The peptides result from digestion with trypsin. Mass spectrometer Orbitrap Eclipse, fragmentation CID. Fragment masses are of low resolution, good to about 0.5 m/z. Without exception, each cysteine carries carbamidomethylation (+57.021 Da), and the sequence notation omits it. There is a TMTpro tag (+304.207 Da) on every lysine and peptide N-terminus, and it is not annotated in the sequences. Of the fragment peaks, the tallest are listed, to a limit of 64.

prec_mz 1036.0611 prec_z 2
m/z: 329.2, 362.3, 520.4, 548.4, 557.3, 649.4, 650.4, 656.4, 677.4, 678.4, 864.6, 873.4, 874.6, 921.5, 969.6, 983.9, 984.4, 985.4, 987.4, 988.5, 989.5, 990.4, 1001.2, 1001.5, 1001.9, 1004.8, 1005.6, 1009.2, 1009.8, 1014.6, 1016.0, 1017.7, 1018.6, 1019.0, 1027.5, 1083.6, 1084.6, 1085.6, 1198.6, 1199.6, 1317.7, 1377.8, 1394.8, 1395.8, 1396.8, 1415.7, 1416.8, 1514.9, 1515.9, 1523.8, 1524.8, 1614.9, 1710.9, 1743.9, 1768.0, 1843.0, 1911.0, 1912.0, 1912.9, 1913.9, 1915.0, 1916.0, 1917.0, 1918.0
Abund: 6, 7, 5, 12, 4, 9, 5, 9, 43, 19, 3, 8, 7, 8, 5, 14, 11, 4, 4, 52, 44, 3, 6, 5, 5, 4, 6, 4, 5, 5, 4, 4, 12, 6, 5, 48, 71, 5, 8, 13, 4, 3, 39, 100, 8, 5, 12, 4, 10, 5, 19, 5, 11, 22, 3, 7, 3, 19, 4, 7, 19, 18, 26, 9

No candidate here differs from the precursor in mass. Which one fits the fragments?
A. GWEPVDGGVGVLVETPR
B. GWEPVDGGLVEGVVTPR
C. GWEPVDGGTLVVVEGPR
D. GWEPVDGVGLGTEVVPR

C, that is, GWEPVDGGTLVVVEGPR. Compare the matched b and y ions: 11 for A, 11 for B, 16 for C and 10 for D.

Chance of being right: 99%
Annotation:
* 329.2 = y3+
* 362.3 = b1+
* 520.4 = a2+
* 548.4 = b2+
* 557.3 = y5+
* 649.4 = a3+ or y13++
* 656.4 = y6+
* 677.4 = b3+
* 678.4 = b3+ M+1
* 873.4 = b5+
* 969.6 = y9+
* 988.5 = b6+
* 1027.5 = b7-H2O+
* 1083.6 = y11+
* 1084.6 = b8-H2O+
* 1198.6 = y12+
* 1377.8 = y14-NH3+
* 1394.8 = y14+
* 1415.7 = b11+
* 1514.9 = b12+
* 1523.8 = y15+